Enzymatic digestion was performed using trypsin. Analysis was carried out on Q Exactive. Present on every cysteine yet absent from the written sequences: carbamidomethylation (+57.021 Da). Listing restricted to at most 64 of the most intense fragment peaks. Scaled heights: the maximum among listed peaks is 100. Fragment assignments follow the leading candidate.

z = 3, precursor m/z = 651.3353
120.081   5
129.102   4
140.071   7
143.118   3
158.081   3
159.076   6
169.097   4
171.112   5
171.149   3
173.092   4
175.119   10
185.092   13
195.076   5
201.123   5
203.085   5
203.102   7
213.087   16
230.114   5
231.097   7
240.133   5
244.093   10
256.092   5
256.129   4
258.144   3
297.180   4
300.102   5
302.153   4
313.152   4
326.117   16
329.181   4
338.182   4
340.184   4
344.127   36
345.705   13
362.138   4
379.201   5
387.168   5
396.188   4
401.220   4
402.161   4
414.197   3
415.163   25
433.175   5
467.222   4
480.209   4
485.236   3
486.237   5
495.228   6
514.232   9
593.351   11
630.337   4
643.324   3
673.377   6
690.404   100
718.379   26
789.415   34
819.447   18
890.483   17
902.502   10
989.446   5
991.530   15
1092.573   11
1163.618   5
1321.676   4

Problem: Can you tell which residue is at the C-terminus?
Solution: R, arginine.

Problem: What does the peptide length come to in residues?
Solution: The peptide has 19 residues.

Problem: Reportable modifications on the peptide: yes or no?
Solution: Negative.

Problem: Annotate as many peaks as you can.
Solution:
143.118	int(AV-CO)
159.076	int(SA)
169.097	int(PA)
171.112	int(AV)
173.092	int(AT)
175.119	y1
203.085	int(MA)
203.102	a2
213.087	b2-H2O
230.114	int(SAA)
231.097	b2
240.133	int(VSA-H2O)
258.144	int(VSA)
297.180	y5^2
302.153	int(MAV)
329.181	int(VSAA)
344.127	b3-H2O
345.705	y6^2
362.138	b3
401.220	y7-H2O^2
415.163	b4-H2O
433.175	b4
514.232	b5-H2O
593.351	y5
673.377	y6-NH3
690.404	y6
819.447	y7
890.483	y8
991.530	y9
1092.573	y10
1163.618	y11
1321.676	y13

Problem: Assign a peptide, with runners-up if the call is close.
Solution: ETMAVVSAATTAEPPAHLR
Confidence: very high, 99%

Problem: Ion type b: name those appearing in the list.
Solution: b2, b3 and b4.